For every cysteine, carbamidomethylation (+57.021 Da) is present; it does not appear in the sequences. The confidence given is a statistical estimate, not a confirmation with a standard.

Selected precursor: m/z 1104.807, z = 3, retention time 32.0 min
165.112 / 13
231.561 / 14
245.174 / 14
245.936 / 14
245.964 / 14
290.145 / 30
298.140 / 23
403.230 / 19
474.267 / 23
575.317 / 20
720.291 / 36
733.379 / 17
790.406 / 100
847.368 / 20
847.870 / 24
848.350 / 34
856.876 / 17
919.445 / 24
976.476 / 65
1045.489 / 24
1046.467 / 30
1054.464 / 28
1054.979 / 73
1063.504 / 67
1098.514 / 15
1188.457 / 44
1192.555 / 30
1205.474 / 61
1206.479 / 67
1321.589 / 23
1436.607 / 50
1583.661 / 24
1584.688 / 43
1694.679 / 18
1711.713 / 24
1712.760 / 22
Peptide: AEADSM(ox)VQNNEPAEVQFDEESGEGGTTAIDR
Probability correct: 0.99
Chemical formula: C133H206N38O59S
Calculated monoisotopic mass: 3311.4008 Da
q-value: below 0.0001
Protein's organism: Ferrimicrobium acidiphilum
Order not fixed by the main ion series: A1-V7, N9-E11, P12-V15, G25-T26, D30-R31
Peak labels: y(2) (290.145) | int(EPA) (298.140) | y(3) (403.230) | y(4) (474.267) | y(5) (575.317) | b(7) (720.291) | y(7) (733.379) | y(8) (790.406) | y(16)-H2O²⁺ (847.368) | y(16)-NH3²⁺ (847.870) | b(8) (848.350) | y(9) (919.445) | y(10) (976.476) | y(11)-H2O (1045.489) | y(11)-NH3 (1046.467) | y(20)²⁺ (1054.464) | y(11) (1063.504) | b(11)-NH3 (1188.457) | y(12) (1192.555) | b(11) (1205.474) | b(11) iso1 (1206.479) | y(13) (1321.589) | y(14) (1436.607) | y(15) (1583.661) | y(16) (1711.713)

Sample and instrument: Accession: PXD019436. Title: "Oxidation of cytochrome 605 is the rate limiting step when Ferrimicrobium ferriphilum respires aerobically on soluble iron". The specimen is from Ferrimicrobium acidiphilum DSM 19497. Experimental condition: strain: DSM 19497; material: cells. The peptides come from proteins digested with trypsin. The measurements used Orbitrap Fusion as the mass spectrometer and HCD for fragmentation.